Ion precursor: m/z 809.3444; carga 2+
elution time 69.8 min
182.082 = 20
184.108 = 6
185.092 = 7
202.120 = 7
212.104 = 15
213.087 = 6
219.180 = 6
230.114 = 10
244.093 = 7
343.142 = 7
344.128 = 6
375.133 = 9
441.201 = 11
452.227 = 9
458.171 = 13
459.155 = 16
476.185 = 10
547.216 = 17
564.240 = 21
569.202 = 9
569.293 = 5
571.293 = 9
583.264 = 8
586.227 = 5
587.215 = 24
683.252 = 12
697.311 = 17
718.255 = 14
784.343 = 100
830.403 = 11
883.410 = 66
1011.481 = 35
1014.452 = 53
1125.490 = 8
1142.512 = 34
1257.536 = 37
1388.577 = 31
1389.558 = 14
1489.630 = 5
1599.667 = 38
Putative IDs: {"QTMDQMVSNMRNY": 0.99}
Chemical formula: C64H104N20O23S3
Share of listed intensity explained: 73%
From protein: Myeloid leukemia factor 1 (MLF1, P58340)
Position in protein: 73-85
Species: Homo sapiens
Measured neutral mass: 1616.674 Da
Residues the ladder does not order: R11-N12
Fragment annotation: y1 at 182.082; a2 at 202.120; b2-H2O at 212.104; b2-NH3 at 213.087; b2 at 230.114; int(DQ) at 244.093; b3-H2O at 343.142; b3-NH3 at 344.128; int(MDQ) at 375.133; y3 at 452.227; b4-H2O at 458.171; b4-NH3 at 459.155; b4 at 476.185; y4 at 583.264; b5-H2O at 586.227; b5-NH3 at 587.215; y5 at 697.311; b6-NH3 at 718.255; y6 at 784.343; y7 at 883.410; y8 at 1014.452; y9-NH3 at 1125.490; y9 at 1142.512; y10 at 1257.536; y11 at 1388.577; y12 at 1489.630

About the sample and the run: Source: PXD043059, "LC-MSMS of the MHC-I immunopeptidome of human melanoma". The material is from Homo sapiens. No digest: the peptides were measured without adding a protease. Instrument | orbitrap.